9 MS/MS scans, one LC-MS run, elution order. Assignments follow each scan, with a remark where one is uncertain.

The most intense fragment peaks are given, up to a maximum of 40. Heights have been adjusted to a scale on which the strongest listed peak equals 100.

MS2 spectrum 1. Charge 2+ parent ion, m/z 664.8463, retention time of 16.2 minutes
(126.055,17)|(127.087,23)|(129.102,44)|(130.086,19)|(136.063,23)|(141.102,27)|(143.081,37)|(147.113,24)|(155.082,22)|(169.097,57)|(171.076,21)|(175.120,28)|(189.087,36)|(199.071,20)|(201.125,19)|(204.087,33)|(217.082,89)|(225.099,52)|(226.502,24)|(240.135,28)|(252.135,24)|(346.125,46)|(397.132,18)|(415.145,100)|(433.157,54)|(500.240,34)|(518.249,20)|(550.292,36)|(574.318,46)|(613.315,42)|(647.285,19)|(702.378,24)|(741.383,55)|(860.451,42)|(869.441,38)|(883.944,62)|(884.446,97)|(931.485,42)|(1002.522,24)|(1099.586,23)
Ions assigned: no assignments
Peptide: not identified
Neutral mass: 1327.678 Da

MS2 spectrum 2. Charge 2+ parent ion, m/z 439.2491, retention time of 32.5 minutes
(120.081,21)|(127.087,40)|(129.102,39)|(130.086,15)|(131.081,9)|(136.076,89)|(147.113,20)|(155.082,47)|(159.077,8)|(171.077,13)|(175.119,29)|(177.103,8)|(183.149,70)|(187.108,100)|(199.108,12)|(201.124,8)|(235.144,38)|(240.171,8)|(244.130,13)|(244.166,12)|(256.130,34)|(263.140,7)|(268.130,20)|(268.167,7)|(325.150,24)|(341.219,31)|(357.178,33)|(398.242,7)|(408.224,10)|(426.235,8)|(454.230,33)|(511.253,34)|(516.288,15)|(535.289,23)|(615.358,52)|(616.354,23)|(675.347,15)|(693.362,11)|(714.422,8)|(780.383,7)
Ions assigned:
m/z 136.076: imm(Y)
m/z 175.119: y1
m/z 235.144: a2
m/z 263.140: b2
m/z 516.288: y4
m/z 615.358: y5
m/z 714.422: y6
Peptide: YVVNNLR (65%)
Neutral mass: 876.484 Da

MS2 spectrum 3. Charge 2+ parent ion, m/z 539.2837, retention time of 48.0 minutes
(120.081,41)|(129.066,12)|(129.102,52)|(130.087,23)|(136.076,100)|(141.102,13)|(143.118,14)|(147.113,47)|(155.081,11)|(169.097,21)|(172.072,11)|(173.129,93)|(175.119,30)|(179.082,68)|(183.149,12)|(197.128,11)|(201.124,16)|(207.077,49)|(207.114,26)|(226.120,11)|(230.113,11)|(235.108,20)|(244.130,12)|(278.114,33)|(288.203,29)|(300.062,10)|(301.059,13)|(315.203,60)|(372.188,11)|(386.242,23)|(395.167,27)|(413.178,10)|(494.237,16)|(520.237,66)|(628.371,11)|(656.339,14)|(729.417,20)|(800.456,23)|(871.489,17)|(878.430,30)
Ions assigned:
m/z 129.102: y1-H2O
m/z 130.087: y1-NH3
m/z 136.076: imm(Y)
m/z 147.113: y1
m/z 278.114: b2
m/z 729.417: y7
m/z 800.456: y8
Peptide: NYAIVASDPK (45%)
Neutral mass: 1076.553 Da

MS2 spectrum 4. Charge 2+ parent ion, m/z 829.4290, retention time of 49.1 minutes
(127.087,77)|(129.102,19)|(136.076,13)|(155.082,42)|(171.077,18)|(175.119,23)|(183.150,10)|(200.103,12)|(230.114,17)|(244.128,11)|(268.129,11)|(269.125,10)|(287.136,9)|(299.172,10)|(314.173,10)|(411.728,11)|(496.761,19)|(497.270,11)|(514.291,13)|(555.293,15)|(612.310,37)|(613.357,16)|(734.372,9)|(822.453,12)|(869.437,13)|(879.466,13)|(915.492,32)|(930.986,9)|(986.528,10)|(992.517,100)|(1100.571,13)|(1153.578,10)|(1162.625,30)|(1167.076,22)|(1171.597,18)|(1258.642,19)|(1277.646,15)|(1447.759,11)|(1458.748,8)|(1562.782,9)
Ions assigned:
m/z 175.119: y1
m/z 200.103: b2
m/z 269.125: b3-H2O
m/z 287.136: b3
m/z 915.492: y8
m/z 986.528: y9
m/z 1100.571: y10
m/z 1258.642: y12
m/z 1458.748: y14
Peptide: AQSLSANAPNVITTDR (99%)
Calculated monoisotopic mass: 1656.8431 Da | Matched intensity: 18% | Backbone bonds with an ion: 7 of 15 | Neutral mass: 1656.843 Da

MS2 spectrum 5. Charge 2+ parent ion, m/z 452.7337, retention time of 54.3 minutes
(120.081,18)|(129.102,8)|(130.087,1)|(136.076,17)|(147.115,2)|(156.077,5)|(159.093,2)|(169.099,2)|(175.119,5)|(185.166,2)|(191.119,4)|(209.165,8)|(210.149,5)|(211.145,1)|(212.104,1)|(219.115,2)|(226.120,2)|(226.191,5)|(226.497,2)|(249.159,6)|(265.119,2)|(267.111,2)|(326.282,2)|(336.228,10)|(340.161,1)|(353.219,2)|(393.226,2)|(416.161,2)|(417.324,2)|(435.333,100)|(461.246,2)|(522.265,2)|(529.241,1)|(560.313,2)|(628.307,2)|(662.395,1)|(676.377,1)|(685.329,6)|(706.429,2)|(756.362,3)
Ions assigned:
m/z 136.076: imm(Y)
m/z 156.077: y1
m/z 249.159: a2
m/z 267.111: y2-H2O
m/z 416.161: y3
m/z 529.241: y4
m/z 628.307: y5
Peptide: YIVIMEH (80%)
Neutral mass: 903.453 Da

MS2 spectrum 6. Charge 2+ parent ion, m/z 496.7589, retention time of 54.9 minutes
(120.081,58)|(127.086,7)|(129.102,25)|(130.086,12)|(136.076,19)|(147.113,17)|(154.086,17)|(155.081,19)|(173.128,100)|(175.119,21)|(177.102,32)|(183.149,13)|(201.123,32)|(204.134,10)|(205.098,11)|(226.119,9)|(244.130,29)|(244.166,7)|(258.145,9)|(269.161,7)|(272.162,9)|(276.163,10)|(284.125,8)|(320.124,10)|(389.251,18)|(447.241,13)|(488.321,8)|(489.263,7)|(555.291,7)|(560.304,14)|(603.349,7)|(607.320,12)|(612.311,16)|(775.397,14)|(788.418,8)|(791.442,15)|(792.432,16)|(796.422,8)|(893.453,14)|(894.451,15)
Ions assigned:
m/z 120.081: imm(F)
m/z 129.102: y1-H2O
m/z 130.086: y1-NH3
m/z 147.113: y1
m/z 177.102: a2
m/z 204.134: y2
m/z 205.098: b2
m/z 320.124: b3
m/z 489.263: y5
m/z 560.304: y6
m/z 788.418: y8
Peptide: GFDIAGVEGK (90%)
Calculated monoisotopic mass: 991.4975 Da | Matched intensity: 30% | Backbone bonds with an ion: 6 of 9 | Neutral mass: 991.503 Da

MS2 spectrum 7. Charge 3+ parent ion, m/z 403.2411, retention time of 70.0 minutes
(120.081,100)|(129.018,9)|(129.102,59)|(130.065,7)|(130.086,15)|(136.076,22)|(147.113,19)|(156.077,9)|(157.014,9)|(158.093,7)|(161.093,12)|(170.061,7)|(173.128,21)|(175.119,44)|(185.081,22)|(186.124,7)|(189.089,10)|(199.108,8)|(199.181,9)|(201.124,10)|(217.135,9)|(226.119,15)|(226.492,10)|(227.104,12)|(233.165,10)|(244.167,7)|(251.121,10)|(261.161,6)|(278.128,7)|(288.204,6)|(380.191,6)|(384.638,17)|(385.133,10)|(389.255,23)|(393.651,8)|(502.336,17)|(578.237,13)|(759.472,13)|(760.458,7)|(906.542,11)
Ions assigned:
m/z 120.081: imm(F)
m/z 129.102: y1-H2O
m/z 130.086: y1-NH3
m/z 147.113: y1
m/z 161.093: a2
m/z 189.089: b2
m/z 389.255: y4
m/z 502.336: y5
m/z 759.472: y8
m/z 906.542: y9
Peptide: TSIFGSLIGGKK (65%); TSIFGSLLGGKK (30%)
These differ only by I and L, which have the same mass.
Neutral mass: 1206.701 Da

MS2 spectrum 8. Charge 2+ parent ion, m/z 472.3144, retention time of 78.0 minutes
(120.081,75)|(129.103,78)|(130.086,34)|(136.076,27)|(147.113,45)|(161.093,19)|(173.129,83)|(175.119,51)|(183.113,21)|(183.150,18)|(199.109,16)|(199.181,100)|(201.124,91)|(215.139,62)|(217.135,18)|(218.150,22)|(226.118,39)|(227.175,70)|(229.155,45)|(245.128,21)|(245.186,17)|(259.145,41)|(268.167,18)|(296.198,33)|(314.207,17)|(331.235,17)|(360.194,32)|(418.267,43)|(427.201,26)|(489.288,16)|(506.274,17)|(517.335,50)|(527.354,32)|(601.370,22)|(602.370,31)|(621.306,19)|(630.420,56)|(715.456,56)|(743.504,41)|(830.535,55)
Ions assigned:
m/z 129.103: y1-H2O
m/z 130.086: y1-NH3
m/z 147.113: y1
m/z 173.129: a2
m/z 183.113: b2-H2O
m/z 201.124: b2
m/z 296.198: b3-H2O
m/z 314.207: b3
m/z 630.420: y5
m/z 743.504: y6
Peptide: SLLKLIEK (40%)
Neutral mass: 942.614 Da

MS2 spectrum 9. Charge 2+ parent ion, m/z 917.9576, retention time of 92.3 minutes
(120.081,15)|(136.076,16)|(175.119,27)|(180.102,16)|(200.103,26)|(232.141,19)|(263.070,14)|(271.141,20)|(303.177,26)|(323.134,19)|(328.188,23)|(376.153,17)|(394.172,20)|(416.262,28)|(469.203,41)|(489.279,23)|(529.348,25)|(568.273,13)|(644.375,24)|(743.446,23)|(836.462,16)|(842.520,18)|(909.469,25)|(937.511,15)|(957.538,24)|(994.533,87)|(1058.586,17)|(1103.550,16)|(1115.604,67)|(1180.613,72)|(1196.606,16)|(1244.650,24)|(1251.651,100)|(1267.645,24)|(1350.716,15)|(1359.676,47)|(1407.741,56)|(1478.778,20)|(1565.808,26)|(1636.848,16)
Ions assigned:
m/z 175.119: y1
m/z 232.141: y2
m/z 303.177: y3
m/z 328.188: b3
m/z 376.153: internal DLM(ox)
m/z 416.262: y4
m/z 529.348: y5
m/z 644.375: y6
m/z 743.446: y7
m/z 957.538: y9
m/z 1058.586: y10
m/z 1115.604: y11
m/z 1244.650: y12
m/z 1359.676: y13
Peptide: VDLM(ox)DEGTDVVDILAGR selected as M+1 (90%)
Calculated monoisotopic mass: 1832.8826 Da | Matched intensity: 34% | Backbone bonds with an ion: 13 of 16 | Neutral mass: 1833.901 Da (M+1 peak)

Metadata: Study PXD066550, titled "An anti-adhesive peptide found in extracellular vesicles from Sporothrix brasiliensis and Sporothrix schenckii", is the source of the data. Organism: Sporothrix sp. Proteolysis was carried out with trypsin. Spectra were acquired by HCD fragmentation; the instrument was Orbitrap Exploris 480.